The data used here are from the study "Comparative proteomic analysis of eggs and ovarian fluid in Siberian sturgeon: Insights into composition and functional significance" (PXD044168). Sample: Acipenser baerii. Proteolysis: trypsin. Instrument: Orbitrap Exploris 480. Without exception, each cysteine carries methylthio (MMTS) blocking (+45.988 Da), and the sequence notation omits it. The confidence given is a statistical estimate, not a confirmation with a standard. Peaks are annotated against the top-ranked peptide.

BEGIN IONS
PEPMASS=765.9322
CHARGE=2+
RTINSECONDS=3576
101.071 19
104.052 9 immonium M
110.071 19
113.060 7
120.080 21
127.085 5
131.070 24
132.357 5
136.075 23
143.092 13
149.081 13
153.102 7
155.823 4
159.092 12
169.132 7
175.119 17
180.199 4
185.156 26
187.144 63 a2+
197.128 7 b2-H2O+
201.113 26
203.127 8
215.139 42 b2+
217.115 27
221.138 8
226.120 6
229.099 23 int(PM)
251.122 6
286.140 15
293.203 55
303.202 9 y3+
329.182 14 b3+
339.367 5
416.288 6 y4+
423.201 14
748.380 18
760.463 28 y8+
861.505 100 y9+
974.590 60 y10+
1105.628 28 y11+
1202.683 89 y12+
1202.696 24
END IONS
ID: TLNPMITGTSVLGVK [0.99]
Intensity explained: 52%
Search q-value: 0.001
Source protein: Proteasome subunit beta (EOD39_21928, A0A444URC1)
Residues: 40-54
Precursor neutral mass: 1529.850 Da
Termini: one end was not made by the enzyme
Order not fixed by the main ion series: T1-L2, G8-V11, G13-K15